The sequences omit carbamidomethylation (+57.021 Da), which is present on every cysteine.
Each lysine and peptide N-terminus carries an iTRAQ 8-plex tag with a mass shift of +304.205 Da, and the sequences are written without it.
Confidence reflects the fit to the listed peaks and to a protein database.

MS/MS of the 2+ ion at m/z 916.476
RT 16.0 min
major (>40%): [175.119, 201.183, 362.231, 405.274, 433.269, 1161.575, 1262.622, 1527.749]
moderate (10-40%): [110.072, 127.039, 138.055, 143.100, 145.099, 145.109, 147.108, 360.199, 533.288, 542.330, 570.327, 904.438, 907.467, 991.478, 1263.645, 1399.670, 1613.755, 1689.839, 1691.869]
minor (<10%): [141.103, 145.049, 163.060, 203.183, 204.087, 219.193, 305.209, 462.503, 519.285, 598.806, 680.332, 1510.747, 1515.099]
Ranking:
* GAHTGLSHMYLGQR (0.99)
PTMs: only the fixed ones | Calculated mass: 1830.9466 Da | Explained intensity: 61% | Bonds covered: 11 of 13 | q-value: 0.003 | Neutral mass: 1830.937 Da
Fragment annotation:
* 175.119 = y1
* 360.199 = y3
* 904.438 = y7
* 991.478 = y8
* 1161.575 = y10
* 1262.622 = y11
* 1399.670 = y12
* 362.231 = b1
* 433.269 = b2
* 570.327 = b3
* 533.288 = b8²⁺
* 598.806 = b9²⁺
* 680.332 = b10²⁺
* 405.274 = a2
* 542.330 = a3
* 907.467 = precursor-H2O²⁺
* 110.072 = immonium H
* 305.209 = tag ion

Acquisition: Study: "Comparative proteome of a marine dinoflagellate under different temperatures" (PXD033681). Material from Prorocentrum donghaiense was analysed. Recorded for this sample: material: cells; medium: K medium in filtered seawater (30 psu); itraq mix: 19, 22, 25 and 28 °C, two biological replicates each. The peptides result from digestion with trypsin. Instrument = Q Exactive; fragmentation = HCD.